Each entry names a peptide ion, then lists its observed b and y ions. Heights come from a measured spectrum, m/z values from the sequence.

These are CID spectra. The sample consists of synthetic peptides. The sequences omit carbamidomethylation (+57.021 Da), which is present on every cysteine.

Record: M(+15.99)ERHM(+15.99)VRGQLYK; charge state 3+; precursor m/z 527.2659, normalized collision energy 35
  212.134; 3 "y3^2+"
  217.097; 2 "b3^2+"
  276.163; 5 "y4^2+"
  277.085; 9 "b2"
  285.626; 2 "b4^2+"
  310.176; 47 "y2"
  359.144; 10 "b5^2+"
  382.724; 5 "y6^2+"
  423.260; 9 "y3"
  432.259; 11 "y7^2+"
  433.186; 19 "b3"
  486.729; 30 "b7^2+"
  515.240; 571 "b8^2+"
  551.319; 1 "y4"
  570.245; 26 "b4"
  574.306; 35 "y9^2+"
  579.269; 107 "b9^2+"
  608.340; 18 "y5"
  635.811; 355 "b10^2+"
  652.356; 52 "y10^2+"
  716.878; 8 "y11^2+"
  717.281; 1000 "b5"
  717.342; 1000 "b11^2+"
  764.441; 2 "y6"
  863.510; 3 "y7"
  1010.545; 1 "y8"
  1147.604; 1 "y9"

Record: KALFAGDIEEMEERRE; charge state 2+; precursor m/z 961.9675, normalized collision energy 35
  304.162; 33 "y2"
  313.223; 71 "b3"
  460.263; 117 "y3"
  460.292; 117 "b4"
  473.256; 7 "b9^2+"
  531.329; 60 "b5"
  554.240; 25 "y8^2+"
  588.350; 37 "b6"
  589.305; 85 "y4"
  603.297; 17 "b11^2+"
  610.782; 135 "y9^2+"
  667.818; 32 "b12^2+"
  668.296; 48 "y10^2+"
  696.807; 30 "y11^2+"
  703.377; 472 "b7"
  718.348; 36 "y5"
  732.325; 56 "y12^2+"
  732.340; 56 "b13^2+"
  805.859; 78 "y13^2+"
  810.390; 22 "b14^2+"
  816.461; 73 "b8"
  849.388; 234 "y6"
  862.401; 172 "y14^2+"
  888.441; 645 "b15^2+"
  897.920; 1000 "y15^2+"
  945.504; 146 "b9"
  978.431; 87 "y7"
  1074.547; 242 "b10"
  1107.474; 27 "y8"
  1205.587; 29 "b11"
  1220.558; 491 "y9"
  1334.630; 126 "b12"
  1335.584; 60 "y10"
  1392.606; 28 "y11"
  1463.643; 195 "y12"
  1463.672; 195 "b13"
  1610.712; 8 "y13"
  1619.773; 45 "b14"
  1723.796; 6 "y14"
  1775.875; 1 "b15"
  1794.833; 9 "y15"

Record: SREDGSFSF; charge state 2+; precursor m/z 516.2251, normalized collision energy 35
  166.086; 384 "y1"
  244.140; 20 "b2"
  253.118; 655 "y2"
  273.119; 2 "b5^2+"
  316.635; 3 "b6^2+"
  373.183; 34 "b3"
  390.170; 20 "b7^2+"
  400.187; 141 "y3"
  433.686; 484 "b8^2+"
  487.219; 29 "y4"
  488.210; 90 "b4"
  544.240; 22 "y5"
  545.231; 46 "b5"
  632.263; 230 "b6"
  659.267; 21 "y6"
  779.332; 1000 "b7"
  788.310; 37 "y7"
  866.364; 851 "b8"
  944.411; 1 "y8"

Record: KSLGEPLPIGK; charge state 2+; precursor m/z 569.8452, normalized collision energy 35
  204.134; 153 "y2"
  216.134; 41 "b2"
  258.145; 8 "b5^2+"
  264.181; 6 "y5^2+"
  306.671; 1 "b6^2+"
  317.218; 37 "y3"
  329.218; 30 "b3"
  363.213; 5 "b7^2+"
  377.229; 3 "y7^2+"
  386.240; 25 "b4"
  411.740; 37 "b8^2+"
  414.271; 537 "y4"
  462.282; 10 "y9^2+"
  468.282; 5 "b9^2+"
  496.792; 18 "b10^2+"
  505.798; 8 "y10^2+"
  515.282; 350 "b5"
  527.355; 13 "y5"
  612.335; 19 "b6"
  624.408; 768 "y6"
  725.419; 521 "b7"
  753.451; 76 "y7"
  810.472; 422 "y8"
  822.472; 34 "b8"
  923.556; 401 "y9"
  935.556; 441 "b9"
  992.578; 224 "b10"
  1010.588; 1000 "y10"